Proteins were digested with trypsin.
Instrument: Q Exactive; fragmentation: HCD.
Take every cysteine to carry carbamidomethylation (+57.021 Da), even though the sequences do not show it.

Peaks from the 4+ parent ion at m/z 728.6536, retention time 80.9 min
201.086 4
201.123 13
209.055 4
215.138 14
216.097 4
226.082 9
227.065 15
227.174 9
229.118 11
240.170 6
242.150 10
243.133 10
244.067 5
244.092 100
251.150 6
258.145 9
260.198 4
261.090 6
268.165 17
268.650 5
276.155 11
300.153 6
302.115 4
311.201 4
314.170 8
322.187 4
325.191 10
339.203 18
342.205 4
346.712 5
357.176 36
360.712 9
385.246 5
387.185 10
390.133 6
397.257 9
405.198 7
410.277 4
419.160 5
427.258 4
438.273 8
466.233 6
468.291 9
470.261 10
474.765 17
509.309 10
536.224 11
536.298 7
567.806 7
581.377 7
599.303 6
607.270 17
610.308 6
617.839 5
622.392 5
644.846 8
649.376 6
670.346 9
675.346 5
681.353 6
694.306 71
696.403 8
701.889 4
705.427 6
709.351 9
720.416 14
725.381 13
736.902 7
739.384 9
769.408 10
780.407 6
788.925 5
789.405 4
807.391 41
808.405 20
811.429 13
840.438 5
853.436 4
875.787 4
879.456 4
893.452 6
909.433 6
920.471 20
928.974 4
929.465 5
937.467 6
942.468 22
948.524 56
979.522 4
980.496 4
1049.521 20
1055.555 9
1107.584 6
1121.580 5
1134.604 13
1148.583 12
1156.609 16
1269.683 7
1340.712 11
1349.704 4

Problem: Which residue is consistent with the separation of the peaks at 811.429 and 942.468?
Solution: A residue mass of 131.040, that of methionine (M), matches the observed gap of 131.039.

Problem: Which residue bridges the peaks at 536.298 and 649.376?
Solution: The observed gap, 113.078, agrees with the residue mass of leucine or isoleucine (L/I), 113.084.

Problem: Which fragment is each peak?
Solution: y2 +LK at 260.198; y3 +H at 397.257; y4 +A at 468.291; y5 +I at 581.377; y6 +D at 696.403; y7 +D at 811.429; y8 +M at 942.468; y9 +L at 1055.555; y10 +T at 1156.609; y11 +L at 1269.683; y12 +A at 1340.712; b4 at 536.298; b4^2+ at 268.650; b5 +L at 649.376; b5^2+ at 325.191; b6 +A at 720.416; b6^2+ at 360.712; b8 +LD at 948.524; b8^2+ at 474.765; b9 +W at 1134.604; b9^2+ at 567.806; b11^2+ +PG at 644.846; b13^2+ +IA at 736.902; int. GIA at 242.150; int. PGI at 268.165; int. ALD at 300.153; int. ELA at 314.170; int. IAH at 322.187; int. PGIA at 339.203; int. VALT at 385.246; int. PGIAV at 438.273; int. PGIAVA at 509.309

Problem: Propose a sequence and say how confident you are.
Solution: LRHELALDWPGIAVALTLMDDIAHLK (confidence 0.99)